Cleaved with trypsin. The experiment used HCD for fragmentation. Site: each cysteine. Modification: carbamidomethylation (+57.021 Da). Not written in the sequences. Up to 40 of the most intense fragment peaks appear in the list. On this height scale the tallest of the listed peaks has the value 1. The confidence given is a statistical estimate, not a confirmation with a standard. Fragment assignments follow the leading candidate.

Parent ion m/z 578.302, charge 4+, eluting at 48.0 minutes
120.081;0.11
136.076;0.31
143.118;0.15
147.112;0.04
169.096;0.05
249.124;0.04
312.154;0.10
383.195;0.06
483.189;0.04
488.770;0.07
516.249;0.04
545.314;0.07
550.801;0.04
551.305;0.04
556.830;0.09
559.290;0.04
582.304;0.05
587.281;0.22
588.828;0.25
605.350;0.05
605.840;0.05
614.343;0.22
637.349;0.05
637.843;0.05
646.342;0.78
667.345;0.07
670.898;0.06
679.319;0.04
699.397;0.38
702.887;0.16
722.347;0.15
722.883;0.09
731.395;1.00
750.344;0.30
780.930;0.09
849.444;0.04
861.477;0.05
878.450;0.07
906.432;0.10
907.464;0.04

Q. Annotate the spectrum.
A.
Imm-F 120.081
Imm-Y 136.076
y1 147.112
b2 169.096
int(PVD) 312.154
b4 383.195
int(DFGY) 483.189
y7 2+ 488.770
y8 2+ 545.314
y9-CH4SO 2+ 556.830
a6 559.290
b6 587.281
y9 2+ 588.828
y10-CH4SO 2+ 614.343
y10 2+ 646.342
y12-CH4SO 2+ 699.397
y11 2+ 702.887
a7 722.347
y12-NH3 2+ 722.883
y12 2+ 731.395
b7 750.344
y13 2+ 780.930
b9 906.432

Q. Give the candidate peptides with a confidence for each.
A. APVDFGYVGIDSILEQM(ox)RRK
Match probability: 0.99

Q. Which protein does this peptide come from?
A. Septin-9 (SEPTIN9, Q9UHD8), residues 272 to 291.